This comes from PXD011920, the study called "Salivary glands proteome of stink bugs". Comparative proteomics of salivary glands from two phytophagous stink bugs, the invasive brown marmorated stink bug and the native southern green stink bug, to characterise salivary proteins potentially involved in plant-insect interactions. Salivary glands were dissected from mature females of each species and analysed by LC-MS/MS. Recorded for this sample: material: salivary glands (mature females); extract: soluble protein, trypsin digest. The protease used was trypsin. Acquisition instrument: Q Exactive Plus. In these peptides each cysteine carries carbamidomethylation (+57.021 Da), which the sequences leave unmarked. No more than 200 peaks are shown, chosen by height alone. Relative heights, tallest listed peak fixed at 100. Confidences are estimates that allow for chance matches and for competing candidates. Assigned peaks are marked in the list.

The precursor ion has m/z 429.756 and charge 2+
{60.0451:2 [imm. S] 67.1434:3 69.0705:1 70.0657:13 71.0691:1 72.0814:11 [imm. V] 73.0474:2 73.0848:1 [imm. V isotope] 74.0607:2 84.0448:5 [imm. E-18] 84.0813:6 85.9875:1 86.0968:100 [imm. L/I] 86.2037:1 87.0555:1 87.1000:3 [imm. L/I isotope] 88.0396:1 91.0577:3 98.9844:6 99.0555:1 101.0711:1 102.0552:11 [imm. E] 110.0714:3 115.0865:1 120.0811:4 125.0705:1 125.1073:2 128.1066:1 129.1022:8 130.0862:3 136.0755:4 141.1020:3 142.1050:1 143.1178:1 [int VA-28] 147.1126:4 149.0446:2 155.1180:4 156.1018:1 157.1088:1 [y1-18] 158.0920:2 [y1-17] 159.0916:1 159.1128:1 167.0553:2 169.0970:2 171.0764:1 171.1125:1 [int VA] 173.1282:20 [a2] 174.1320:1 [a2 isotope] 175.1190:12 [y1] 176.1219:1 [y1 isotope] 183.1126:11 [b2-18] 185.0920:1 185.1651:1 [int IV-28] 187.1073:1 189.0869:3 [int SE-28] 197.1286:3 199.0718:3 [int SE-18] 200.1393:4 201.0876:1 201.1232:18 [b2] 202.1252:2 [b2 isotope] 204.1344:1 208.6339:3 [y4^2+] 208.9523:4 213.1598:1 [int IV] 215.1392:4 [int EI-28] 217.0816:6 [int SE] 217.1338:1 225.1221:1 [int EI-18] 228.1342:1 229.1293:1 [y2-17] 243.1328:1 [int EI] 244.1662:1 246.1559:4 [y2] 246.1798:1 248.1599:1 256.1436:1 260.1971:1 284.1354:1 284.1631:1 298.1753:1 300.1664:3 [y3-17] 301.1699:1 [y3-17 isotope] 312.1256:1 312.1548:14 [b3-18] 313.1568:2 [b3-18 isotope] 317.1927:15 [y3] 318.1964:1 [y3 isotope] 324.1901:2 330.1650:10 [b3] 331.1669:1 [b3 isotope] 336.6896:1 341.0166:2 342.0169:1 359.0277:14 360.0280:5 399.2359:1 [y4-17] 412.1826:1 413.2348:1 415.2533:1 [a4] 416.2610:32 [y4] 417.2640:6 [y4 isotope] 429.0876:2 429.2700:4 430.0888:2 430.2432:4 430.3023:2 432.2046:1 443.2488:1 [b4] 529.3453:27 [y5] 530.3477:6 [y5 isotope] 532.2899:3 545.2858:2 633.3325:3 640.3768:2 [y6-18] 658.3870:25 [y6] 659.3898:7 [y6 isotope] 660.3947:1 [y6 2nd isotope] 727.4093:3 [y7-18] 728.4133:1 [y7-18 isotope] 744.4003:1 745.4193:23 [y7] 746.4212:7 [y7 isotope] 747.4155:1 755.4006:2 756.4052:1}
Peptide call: LSEIVAAR, high, 99%
Mods: none | Elemental formula: C37H67N11O12 | Calculated mass: 857.4971 Da | Explained intensity: 72% | Cleavages seen: 7 of 7